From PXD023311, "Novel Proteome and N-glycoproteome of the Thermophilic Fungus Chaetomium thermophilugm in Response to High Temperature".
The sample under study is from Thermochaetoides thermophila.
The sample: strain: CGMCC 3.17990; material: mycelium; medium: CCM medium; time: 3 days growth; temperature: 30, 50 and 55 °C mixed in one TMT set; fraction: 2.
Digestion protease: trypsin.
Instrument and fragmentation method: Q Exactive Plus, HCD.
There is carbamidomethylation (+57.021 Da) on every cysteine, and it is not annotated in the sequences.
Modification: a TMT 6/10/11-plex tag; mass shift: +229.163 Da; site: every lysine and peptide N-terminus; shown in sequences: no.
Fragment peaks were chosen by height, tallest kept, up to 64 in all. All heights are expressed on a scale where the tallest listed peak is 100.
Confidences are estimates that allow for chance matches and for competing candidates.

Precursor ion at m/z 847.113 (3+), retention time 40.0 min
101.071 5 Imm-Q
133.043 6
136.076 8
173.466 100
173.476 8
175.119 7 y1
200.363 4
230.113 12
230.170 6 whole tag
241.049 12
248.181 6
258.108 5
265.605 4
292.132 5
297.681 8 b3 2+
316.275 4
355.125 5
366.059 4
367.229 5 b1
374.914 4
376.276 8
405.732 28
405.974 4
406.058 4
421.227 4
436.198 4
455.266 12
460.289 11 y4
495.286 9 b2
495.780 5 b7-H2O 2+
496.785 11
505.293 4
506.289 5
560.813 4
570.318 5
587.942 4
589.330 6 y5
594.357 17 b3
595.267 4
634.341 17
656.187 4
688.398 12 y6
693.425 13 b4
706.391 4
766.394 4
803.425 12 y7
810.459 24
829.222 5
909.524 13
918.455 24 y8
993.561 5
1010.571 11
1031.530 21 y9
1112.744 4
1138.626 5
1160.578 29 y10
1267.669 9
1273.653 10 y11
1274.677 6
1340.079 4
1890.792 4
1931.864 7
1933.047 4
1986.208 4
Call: HQVVN(deam)VTQEIEIDDVEALTR via the M+1 peak - toss-up, 55%; else HQVVNVTQ(deam)EIEIDDVEALTR via the M+1 peak - long shot, 30%
Protein match: Uncharacterized protein (CTHT_0003710, G0RZP6); Protein positions: 133-152; Precursor neutral mass: 2538.317 Da (M+1 peak)